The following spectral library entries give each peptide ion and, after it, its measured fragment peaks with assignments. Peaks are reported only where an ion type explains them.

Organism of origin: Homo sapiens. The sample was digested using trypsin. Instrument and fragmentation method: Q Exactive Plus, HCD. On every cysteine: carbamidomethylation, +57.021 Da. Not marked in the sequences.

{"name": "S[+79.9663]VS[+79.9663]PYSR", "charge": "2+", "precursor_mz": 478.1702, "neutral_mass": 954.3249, "peaks": [[112.09, 0.08, "immonium R-NH3"], [136.08, 0.07, "immonium Y"], [140.01, 0.04, "a1"], [157.11, 0.04, "y1-H2O"], [169.10, 0.21, "b2-H3PO4"], [175.12, 0.24, "y1"], [239.08, 0.20, "a2"], [261.64, 0.25, "y4 2+"], [262.15, 0.11, "y2"], [296.15, 0.31, "y5-H3PO4 2+"], [336.10, 0.04, "b3-H3PO4"], [425.21, 0.21, "y3"], [522.27, 1.00, "y4"], [591.29, 0.68, "y5-H3PO4"], [671.25, 0.09, "y5-H2O"], [689.26, 0.07, "y5"]]}
Probability correct: 0.99

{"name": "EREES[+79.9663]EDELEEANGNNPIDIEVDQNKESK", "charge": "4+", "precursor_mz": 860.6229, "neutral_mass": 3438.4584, "peaks": [[102.06, 1.00, "a1"], [129.10, 0.54, "y1-H2O"], [147.11, 0.27, "y1"], [172.07, 0.19, "int(NG)"], [215.14, 0.22, "int(EL-CO)"], [234.15, 0.38, "y2"], [241.08, 0.38, "int(EE-H2O)"], [243.13, 0.36, "int(EL)"], [245.08, 0.31, "int(ED)"], [259.09, 0.39, "int(EE)"], [326.17, 0.47, "int(PID)"], [493.69, 0.23, "b8-H3PO4 2+"], [544.23, 0.21, "b4"], [550.23, 0.18, "b9-H3PO4 2+"], [716.35, 0.21, "y6-NH3"], [733.38, 0.24, "y6"], [742.30, 0.30, "b6-H3PO4"], [757.89, 0.41, "y13 2+"], [848.42, 0.36, "y7"], [857.33, 0.48, "b7-H3PO4"], [900.45, 0.24, "y16 2+"], [947.48, 0.32, "y8"], [955.31, 0.19, "b7"], [986.37, 0.93, "b8-H3PO4"], [1066.32, 0.28, "b8-H2O"], [1076.52, 0.50, "y9"], [1084.34, 0.54, "b8"], [1099.45, 0.24, "b9-H3PO4"], [1189.59, 0.27, "y10"], [1228.49, 0.18, "b10-H3PO4"], [1304.65, 0.35, "y11"], [1514.74, 0.26, "y13"]]}
Probability correct: 0.98

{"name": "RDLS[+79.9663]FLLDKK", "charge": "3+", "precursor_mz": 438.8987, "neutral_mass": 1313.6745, "peaks": [[120.08, 0.29, "immonium F"], [129.10, 0.89, "y1-H2O"], [129.59, 0.16, "y2-NH3 2+"], [130.09, 0.07, "y1-NH3"], [147.11, 0.07, "y1"], [252.16, 0.08, "y4 2+"], [257.20, 0.14, "y2-H2O"], [272.13, 0.17, "b2"], [275.21, 0.58, "y2"], [385.22, 0.21, "b3"], [390.24, 0.29, "y3"], [454.24, 0.18, "b4-H3PO4"], [503.32, 0.53, "y4"], [601.31, 1.00, "b5-H3PO4"], [616.40, 0.15, "y5"], [714.39, 0.30, "b6-H3PO4"]]}
Probability correct: 0.99

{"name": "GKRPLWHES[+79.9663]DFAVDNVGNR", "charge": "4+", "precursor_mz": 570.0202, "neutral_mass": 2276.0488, "peaks": [[102.06, 0.21, "immonium E"], [110.07, 0.20, "immonium H"], [120.08, 0.61, "immonium F"], [158.09, 0.06, "y1-NH3"], [175.12, 0.44, "y1"], [267.11, 0.06, "int(HE)"], [289.16, 0.06, "y2"], [329.15, 0.07, "y3-NH3"], [342.23, 0.08, "b3"], [346.18, 1.00, "y3"], [438.25, 0.06, "b7 2+"], [445.25, 0.22, "y4"], [502.77, 0.09, "b8 2+"], [542.27, 0.08, "y5-NH3"], [559.30, 0.23, "y5"], [594.80, 0.64, "b10-H3PO4 2+"], [643.79, 0.08, "b10 2+"], [657.29, 0.19, "y6-NH3"], [668.33, 0.15, "b11-H3PO4 2+"], [674.32, 0.21, "y6"], [703.84, 0.37, "b12-H3PO4 2+"], [704.35, 0.40, "b12-H3PO4 2+ 13C"], [717.32, 0.08, "b11 2+"], [738.44, 0.06, "b6"], [875.50, 0.07, "b7"]]}
Probability correct: 0.98